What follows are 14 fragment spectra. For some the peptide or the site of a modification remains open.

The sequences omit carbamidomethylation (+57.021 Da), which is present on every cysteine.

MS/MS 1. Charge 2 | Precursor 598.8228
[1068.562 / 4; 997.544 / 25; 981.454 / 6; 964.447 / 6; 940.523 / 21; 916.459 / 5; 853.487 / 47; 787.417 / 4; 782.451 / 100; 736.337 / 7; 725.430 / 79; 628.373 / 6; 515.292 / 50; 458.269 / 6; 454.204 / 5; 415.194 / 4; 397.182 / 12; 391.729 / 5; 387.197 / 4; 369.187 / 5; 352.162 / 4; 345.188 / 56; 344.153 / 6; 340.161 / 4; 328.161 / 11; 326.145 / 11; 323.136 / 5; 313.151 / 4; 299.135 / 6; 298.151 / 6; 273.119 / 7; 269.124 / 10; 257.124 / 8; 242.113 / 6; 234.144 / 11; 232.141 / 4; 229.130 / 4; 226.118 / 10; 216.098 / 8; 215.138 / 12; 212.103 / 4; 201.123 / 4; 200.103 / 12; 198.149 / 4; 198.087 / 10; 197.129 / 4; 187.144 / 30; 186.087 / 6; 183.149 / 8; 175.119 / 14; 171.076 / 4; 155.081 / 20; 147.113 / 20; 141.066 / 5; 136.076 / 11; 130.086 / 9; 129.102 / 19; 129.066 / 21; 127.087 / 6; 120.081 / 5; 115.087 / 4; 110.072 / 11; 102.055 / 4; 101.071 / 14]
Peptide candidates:
1. QAGNSIEPPKR (doubtful, 25%)
2. QAGSNIEPPKR (doubtful, 10%)
The peaks leave doubt about the order of one residue pair.
Labelled peaks for the first candidate:
ion	m/z
a1	101.071
E immonium	102.055
y1	175.119
b2	200.103
a3	229.130
b3	257.124
y8	940.523
y9	997.544

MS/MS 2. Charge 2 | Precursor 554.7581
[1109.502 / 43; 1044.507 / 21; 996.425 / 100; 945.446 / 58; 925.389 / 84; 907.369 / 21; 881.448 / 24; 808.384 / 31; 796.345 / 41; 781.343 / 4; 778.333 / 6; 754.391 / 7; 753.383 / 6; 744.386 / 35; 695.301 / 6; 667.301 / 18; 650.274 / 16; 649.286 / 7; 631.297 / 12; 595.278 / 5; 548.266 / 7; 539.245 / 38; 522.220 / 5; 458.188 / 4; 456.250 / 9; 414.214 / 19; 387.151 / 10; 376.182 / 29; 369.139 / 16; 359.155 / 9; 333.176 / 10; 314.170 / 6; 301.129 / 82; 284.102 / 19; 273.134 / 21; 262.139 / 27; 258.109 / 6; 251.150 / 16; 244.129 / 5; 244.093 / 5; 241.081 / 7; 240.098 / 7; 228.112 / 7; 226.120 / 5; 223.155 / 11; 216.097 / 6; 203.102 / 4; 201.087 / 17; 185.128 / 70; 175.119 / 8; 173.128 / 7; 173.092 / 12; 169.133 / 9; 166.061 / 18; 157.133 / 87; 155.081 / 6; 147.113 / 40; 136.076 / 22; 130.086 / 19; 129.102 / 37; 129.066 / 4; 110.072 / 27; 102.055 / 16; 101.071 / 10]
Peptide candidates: not identified

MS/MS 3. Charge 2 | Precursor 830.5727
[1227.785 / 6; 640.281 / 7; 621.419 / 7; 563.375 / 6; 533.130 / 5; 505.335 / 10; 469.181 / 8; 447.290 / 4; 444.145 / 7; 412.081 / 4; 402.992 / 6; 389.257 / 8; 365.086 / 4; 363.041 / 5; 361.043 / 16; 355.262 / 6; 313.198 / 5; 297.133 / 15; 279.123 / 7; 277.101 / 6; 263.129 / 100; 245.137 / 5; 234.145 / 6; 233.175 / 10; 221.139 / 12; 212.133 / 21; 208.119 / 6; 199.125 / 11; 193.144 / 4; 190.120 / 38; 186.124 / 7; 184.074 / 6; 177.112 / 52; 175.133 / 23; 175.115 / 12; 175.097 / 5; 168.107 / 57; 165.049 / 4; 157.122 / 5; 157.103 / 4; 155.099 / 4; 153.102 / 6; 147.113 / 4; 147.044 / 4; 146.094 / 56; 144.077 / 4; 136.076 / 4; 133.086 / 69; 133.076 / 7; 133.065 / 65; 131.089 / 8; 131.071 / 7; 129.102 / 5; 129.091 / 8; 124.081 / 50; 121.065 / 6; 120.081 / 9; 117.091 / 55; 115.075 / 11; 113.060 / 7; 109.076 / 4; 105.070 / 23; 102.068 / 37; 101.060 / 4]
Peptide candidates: no reliable match

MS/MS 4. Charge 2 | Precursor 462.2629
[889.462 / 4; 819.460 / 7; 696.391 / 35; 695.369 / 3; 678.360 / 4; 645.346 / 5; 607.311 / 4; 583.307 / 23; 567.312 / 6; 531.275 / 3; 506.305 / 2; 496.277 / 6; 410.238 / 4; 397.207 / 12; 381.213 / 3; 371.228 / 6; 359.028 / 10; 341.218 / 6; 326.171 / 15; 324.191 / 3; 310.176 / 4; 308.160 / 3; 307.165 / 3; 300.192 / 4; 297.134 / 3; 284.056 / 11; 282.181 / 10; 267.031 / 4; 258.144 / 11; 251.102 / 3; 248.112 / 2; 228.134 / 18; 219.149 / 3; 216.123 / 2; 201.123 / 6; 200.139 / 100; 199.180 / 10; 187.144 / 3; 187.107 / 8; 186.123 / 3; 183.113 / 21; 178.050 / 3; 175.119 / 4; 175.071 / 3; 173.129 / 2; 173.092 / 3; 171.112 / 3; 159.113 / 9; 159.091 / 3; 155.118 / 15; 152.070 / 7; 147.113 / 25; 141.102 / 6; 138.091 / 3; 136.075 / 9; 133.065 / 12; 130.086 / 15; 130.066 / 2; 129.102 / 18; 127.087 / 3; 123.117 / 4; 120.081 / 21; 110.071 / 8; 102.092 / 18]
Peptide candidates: no confident match

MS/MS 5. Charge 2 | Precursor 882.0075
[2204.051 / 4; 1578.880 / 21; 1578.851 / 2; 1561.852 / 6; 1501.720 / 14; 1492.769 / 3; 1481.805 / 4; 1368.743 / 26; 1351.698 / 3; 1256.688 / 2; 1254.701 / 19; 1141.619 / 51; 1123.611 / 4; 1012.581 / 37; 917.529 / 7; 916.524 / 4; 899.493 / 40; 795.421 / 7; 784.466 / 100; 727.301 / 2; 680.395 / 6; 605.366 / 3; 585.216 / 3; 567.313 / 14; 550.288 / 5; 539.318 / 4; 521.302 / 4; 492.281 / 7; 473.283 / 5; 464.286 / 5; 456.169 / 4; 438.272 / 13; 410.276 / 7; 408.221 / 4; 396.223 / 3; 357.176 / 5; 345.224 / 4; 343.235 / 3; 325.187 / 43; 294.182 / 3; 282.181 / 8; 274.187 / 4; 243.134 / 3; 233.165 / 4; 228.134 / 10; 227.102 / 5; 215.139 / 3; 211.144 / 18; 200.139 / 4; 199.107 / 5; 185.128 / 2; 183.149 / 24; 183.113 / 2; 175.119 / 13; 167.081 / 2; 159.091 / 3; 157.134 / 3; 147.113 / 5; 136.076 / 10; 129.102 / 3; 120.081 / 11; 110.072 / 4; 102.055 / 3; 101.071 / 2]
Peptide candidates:
1. QVPALVRLAAFHQGAGK (doubtful, 30%)
Labelled peaks:
ion	m/z
a1	101.071
H immonium	110.072
F immonium	120.081
y1-H2O	129.102
y1	147.113
a2	200.139
b2	228.134
b3	325.187
b4	396.223
b5-NH3	492.281
y12	1254.701

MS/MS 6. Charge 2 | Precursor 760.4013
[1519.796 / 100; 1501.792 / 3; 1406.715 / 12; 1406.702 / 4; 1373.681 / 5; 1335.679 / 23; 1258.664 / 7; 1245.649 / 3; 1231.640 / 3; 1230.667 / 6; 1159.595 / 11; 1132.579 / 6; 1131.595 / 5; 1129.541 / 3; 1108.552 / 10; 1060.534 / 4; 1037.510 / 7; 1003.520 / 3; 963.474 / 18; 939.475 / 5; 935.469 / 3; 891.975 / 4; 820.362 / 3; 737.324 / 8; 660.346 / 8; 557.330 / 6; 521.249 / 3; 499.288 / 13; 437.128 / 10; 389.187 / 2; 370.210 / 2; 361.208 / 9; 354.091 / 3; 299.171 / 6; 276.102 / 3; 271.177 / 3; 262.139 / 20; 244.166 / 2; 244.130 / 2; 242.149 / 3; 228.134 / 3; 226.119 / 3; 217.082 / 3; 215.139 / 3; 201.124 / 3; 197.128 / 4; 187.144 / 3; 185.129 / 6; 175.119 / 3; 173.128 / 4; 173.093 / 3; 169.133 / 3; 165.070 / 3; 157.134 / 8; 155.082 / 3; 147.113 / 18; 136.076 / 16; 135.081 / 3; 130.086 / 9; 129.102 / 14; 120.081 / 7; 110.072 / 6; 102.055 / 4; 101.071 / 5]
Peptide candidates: unknown

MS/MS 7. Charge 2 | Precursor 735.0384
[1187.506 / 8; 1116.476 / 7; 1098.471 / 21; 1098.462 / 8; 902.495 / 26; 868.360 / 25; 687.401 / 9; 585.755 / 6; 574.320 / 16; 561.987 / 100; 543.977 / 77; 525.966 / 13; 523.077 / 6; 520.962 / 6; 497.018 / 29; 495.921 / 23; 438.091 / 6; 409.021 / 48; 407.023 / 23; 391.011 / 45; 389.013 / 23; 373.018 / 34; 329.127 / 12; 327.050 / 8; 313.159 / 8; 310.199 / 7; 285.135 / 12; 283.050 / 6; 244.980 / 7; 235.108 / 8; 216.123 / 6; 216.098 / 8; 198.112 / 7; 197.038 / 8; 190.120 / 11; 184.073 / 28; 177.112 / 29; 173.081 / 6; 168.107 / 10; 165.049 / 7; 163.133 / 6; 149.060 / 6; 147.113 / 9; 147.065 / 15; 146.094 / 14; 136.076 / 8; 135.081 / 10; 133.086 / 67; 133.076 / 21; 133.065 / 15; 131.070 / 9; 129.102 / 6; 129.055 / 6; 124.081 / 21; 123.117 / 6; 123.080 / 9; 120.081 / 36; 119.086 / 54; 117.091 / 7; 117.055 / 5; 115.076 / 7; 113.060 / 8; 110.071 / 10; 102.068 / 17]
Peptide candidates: none found

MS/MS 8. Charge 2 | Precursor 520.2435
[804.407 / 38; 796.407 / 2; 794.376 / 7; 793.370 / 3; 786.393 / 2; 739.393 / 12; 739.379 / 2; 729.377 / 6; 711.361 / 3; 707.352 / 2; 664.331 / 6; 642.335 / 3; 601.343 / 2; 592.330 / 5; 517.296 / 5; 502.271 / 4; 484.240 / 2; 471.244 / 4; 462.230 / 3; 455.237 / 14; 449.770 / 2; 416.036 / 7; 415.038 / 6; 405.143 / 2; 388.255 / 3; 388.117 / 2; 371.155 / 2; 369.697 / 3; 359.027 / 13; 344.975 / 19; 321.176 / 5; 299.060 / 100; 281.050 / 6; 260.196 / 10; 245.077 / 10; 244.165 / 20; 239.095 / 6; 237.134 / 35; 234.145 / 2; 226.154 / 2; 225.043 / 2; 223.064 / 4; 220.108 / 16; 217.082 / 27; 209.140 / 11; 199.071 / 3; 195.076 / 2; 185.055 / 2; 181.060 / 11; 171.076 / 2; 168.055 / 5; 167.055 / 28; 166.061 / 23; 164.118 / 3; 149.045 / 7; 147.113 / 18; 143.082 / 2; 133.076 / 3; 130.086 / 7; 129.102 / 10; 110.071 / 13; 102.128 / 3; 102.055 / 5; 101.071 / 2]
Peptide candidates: no peptide assigned

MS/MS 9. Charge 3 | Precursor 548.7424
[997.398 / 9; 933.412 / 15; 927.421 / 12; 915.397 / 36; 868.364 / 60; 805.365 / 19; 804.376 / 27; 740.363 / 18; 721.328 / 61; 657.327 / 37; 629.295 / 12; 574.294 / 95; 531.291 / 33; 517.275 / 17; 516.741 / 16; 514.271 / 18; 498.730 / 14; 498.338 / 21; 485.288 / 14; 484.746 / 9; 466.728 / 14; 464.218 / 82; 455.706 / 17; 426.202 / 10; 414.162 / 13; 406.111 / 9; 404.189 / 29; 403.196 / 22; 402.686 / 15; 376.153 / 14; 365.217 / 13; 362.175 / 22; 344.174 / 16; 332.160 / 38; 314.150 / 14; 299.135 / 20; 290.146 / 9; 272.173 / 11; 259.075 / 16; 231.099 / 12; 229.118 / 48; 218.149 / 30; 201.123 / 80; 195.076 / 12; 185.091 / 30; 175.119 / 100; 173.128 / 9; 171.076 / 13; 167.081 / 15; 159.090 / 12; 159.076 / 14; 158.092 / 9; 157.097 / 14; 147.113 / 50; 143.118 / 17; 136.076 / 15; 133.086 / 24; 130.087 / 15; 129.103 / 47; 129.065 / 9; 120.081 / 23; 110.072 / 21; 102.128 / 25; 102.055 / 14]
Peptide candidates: no reliable match

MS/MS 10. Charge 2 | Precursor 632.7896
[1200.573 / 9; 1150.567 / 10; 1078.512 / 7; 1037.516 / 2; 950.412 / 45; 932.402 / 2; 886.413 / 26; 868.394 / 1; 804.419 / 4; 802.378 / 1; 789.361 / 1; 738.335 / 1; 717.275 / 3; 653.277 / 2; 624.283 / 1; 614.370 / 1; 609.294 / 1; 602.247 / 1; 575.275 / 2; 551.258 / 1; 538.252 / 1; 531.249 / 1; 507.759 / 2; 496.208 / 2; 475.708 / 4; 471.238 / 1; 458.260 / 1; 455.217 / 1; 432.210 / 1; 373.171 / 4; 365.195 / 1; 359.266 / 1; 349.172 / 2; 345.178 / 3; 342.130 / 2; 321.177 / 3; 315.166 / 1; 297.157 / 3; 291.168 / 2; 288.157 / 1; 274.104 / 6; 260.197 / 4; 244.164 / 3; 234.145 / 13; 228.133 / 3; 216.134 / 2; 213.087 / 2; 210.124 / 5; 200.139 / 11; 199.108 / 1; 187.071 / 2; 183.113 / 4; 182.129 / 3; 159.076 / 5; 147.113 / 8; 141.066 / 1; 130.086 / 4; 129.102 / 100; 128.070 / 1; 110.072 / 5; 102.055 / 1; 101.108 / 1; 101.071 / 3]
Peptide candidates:
1. DAKPDELM[Oxidation]DSK (confident, 98%)
Molecular formula: C51H85N13O22S
Intensity explained: 70%
Labelled peaks:
ion	m/z
K immonium	101.108
E immonium	102.055
y1-H2O	129.102
y1-NH3	130.086
y1	147.113
a2	159.076
b2	187.071
y2-H2O	216.134
y2	234.145
b3-H2O	297.157
b3	315.166
internal PDE	342.130
y3	349.172
y4-CH4SO	432.210
internal PDEL	455.217
y8 2+	475.708
y4	496.208
y9-NH3 2+	531.249
y10 2+	575.275
internal PDELM[Oxidation]	602.247
y5	609.294
precursor-NH3 2+	624.283
internal PDELM[Oxidation]D	717.275
y6	738.335
y7-CH4SO	789.361
y8-CH4SO	886.413
y8-H2O	932.402
y8	950.412
y9	1078.512

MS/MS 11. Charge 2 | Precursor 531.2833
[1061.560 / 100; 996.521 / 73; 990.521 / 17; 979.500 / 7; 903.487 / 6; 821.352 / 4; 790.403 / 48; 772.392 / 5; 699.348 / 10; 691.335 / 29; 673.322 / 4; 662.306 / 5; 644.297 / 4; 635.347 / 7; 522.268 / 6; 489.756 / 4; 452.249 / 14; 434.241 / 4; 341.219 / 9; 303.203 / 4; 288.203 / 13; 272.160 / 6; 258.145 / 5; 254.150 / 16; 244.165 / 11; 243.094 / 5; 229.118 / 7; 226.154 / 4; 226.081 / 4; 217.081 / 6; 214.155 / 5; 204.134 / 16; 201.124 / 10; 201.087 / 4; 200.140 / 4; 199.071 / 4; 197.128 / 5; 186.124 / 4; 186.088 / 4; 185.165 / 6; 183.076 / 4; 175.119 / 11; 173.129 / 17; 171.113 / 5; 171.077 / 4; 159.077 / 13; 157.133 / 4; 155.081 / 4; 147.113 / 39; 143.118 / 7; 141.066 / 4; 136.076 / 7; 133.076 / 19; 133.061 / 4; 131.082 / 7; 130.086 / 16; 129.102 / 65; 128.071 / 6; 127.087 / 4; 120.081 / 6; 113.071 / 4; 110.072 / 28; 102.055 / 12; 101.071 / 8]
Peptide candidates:
1. ASIVSREGDK (fairly confident, 95%)
Molecular formula: C43H76N14O17
Intensity explained: 52%
Labelled peaks:
ion	m/z
E immonium	102.055
y1-H2O	129.102
y1-NH3	130.086
a2	131.082
b2-H2O	141.066
y1	147.113
b2	159.077
a3	244.165
b3-H2O	254.150
b3	272.160
y8 2+	452.249
y6-H2O	673.322
y6	691.335
y7-H2O	772.392
y7	790.403
y8	903.487
y9	990.521
precursor	1061.560

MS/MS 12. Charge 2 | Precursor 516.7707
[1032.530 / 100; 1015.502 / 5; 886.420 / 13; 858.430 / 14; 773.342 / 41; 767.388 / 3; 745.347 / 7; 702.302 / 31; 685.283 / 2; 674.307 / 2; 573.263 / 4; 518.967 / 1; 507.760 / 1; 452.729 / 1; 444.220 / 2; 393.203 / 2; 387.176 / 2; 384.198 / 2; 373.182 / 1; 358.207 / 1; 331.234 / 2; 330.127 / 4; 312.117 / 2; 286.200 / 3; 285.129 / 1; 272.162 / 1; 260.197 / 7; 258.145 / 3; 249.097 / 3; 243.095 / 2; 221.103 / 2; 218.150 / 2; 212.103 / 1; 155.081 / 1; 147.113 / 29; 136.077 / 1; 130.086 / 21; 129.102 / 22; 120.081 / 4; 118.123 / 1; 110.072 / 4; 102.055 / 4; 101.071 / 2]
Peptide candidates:
1. RSEAEEAIK (fairly confident, 90%)
Molecular formula: C42H73N13O17
Intensity explained: 87%
Labelled peaks:
ion	m/z
E immonium	102.055
y1-H2O	129.102
y1-NH3	130.086
y1	147.113
y2	260.197
internal EAE-H2O	312.117
internal EAE	330.127
y3	331.234
b3	373.182
b7 2+	387.176
b4	444.220
precursor-H2O 2+	507.760
b5	573.263
a6	674.307
b6-NH3	685.283
b6	702.302
a7	745.347
b7	773.342
a8	858.430
b8	886.420
precursor	1032.530

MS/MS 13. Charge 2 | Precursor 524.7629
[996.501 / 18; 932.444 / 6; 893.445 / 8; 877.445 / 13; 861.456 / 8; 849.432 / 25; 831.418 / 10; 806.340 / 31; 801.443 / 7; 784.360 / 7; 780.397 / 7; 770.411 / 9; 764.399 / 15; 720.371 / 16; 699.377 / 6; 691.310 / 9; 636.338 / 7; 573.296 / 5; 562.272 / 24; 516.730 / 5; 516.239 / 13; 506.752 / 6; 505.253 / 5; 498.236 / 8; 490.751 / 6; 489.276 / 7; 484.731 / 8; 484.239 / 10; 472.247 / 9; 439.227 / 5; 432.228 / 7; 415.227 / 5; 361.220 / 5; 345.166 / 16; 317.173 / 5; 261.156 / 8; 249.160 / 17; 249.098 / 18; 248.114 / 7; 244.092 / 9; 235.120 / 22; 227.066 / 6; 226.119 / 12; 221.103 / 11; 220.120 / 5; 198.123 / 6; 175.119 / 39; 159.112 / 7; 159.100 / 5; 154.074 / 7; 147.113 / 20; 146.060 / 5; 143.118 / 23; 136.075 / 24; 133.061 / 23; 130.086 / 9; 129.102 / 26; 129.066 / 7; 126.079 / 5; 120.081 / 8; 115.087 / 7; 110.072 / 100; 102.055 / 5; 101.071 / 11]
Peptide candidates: unidentified

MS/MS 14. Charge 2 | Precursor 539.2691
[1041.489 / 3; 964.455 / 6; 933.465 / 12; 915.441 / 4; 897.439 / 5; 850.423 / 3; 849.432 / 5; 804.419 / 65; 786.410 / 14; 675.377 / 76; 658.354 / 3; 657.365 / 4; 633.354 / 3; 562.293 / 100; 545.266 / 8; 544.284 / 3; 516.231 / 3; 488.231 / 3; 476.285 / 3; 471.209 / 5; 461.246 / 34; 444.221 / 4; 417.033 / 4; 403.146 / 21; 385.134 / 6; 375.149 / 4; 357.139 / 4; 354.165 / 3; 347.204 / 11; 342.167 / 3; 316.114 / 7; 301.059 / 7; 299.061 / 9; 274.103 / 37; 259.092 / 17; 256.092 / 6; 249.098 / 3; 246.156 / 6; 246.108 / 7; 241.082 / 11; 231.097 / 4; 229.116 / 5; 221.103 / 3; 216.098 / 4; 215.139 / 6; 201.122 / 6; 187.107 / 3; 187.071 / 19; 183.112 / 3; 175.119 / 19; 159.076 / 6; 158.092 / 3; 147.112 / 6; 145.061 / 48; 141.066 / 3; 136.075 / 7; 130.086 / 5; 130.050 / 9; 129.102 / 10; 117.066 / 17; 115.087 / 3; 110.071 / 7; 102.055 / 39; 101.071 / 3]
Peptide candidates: not identified

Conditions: This sample is of Danio rerio origin. 25 larval heads lysed in LYSE buffer with beads and sonication; iST kit (PreOmics) digestion; C18 nano-LC (Ultimate 3000 RSLCnano) on Q Exactive, HCD; MaxQuant label-free quantification. Digestion: trypsin. The measurements were made on Q Exactive. Where isotope peaks gave a fragment's charge, it was converted to its singly charged m/z.